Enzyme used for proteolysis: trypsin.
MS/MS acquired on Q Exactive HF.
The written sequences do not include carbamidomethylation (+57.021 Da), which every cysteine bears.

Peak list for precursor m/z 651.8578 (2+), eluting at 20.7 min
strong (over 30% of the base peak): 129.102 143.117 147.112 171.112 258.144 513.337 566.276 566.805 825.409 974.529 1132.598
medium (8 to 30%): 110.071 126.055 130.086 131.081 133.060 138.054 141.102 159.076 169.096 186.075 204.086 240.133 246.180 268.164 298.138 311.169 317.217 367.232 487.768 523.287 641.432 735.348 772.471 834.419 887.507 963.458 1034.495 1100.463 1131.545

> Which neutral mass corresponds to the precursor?
M = (m/z − 1.00728) × 2 = 1301.701 Da.

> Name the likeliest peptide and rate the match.
AVSASDMKPVAVK
Certainty: very strong
Alternative assignments: n/a

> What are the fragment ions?
129.10 y1-H2O, 130.09 y1-NH3, 131.08 SA-CO internal, 143.12 a2, 147.11 y1, 159.08 SA internal, 171.11 b2, 240.13 b3-H2O, 246.18 y2, 258.14 b3, 268.16 PVA internal, 311.17 b4-H2O, 317.22 y3, 367.23 PVAV internal, 487.77 y9++, 513.34 y5, 523.29 y10++, 566.81 y11++, 641.43 y6, 772.47 y7, 974.53 y9, 1132.60 y11

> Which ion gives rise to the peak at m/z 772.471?
Ion: y7. m/z: 772.471. Corresponds to the last 7 residues (MKPVAVK), charge 1+.

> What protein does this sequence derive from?
Alpha-1,4 glucan phosphorylase (LOC116296092, A0A6P8HU41, Actinia tenebrosa), residues 833 to 845.

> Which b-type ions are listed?
b2 and b3.